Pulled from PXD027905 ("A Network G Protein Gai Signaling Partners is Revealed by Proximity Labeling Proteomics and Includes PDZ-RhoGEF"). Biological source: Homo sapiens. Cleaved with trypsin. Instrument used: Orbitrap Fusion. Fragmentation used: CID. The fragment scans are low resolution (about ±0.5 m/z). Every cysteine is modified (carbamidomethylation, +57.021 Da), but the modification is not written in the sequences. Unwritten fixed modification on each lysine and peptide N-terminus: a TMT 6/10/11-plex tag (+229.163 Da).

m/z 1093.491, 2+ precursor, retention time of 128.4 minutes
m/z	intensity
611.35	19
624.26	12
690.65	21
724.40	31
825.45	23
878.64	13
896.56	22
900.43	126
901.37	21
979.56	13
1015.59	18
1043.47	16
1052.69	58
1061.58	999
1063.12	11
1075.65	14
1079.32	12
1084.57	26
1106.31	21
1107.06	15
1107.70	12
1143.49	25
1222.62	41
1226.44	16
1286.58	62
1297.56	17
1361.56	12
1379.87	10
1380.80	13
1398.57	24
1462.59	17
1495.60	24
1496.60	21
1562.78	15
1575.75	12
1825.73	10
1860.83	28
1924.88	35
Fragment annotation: y(7) at 900.43 | b(10) at 1286.58 | b(15) at 1924.88 | b(4) at 724.40 | p-H2O++ at 1084.57 | y(10) at 1143.49 | b(5) at 825.45 | b(6) at 896.56 | y(7) M+1 at 901.37 | b(3) at 611.35 | b(12) at 1562.78 | y(5) at 624.26
Best match: MSYLTAM(ox)GADYLSCDSR - high, 99%
Formula: C88[13C]4H145N22[15N]O32S3
Intensity explained: 22%
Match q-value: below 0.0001
Protein: Tight junction protein 2 (TJP2, Q9UDY2)
Protein positions: 901-917
Species: Homo sapiens
Measured neutral mass: 2184.967 Da
Order not shown by the fragments: M1-Y3, G8-D10, Y11-L12, S13-D15, S16-R17